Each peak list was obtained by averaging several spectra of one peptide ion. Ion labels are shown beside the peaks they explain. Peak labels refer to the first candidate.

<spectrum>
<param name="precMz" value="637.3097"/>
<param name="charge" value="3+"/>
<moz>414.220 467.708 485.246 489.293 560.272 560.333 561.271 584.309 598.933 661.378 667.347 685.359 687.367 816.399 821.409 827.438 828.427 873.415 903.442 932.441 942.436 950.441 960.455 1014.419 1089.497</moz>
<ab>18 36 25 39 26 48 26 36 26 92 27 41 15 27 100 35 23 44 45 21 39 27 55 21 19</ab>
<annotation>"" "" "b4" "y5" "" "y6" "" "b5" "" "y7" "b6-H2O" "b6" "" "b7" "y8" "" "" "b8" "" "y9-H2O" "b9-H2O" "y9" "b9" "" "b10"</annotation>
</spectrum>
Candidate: LAHYVTMGSEC[Carbamidomethyl]TASLAAK
Certainty: 99%
PTMs: carbamidomethylation on C11
Chemical formula: C81H132N22O27S2
Calculated monoisotopic mass: 1908.9074 Da
Matched intensity: 70%
Residues the ladder does not order: L1-Y4, S14-K18

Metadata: Sample: Zea mays. Fragmentation used: CID.